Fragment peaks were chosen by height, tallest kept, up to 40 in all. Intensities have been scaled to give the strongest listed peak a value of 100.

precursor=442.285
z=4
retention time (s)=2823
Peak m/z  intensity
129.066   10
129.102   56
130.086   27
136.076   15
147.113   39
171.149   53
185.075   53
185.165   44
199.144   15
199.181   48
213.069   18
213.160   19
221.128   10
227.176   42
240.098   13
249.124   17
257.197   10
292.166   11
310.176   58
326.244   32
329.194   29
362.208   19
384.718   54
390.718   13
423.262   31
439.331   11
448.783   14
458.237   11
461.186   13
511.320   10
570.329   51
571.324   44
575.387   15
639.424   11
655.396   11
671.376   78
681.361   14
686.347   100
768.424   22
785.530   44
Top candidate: LLVILATEQPLTAKKK
Estimated confidence: 0.90
Mods: none; Molecular formula: C82H148N20O22; Calculated mass: 1765.1077 Da; Bonds covered: 6 of 15; From protein: Nucleotide exchange factor SIL1 (SIL1, Q9H173); Residues: 273-288; Organism: Homo sapiens; Residues whose order the peaks leave open: L5-Q9, P10-L11, T12-K15
Assigned peaks: y1+ at 147.11; y5+ at 575.39; y7+ at 785.53; b2+ at 227.18; b3+ at 326.24; b4+ at 439.33; y1-H2O+ at 129.10; y1-NH3+ at 130.09; y2-H2O+ at 257.20; y8-NH3++ at 448.78; y12-H2O++ at 655.40; a2+ at 199.18; internal-PLTAK at 511.32; internal-PLTAKK at 639.42

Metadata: The analysed material came from Homo sapiens. Protein digestion was performed with trypsin. MS/MS fragmentation: HCD.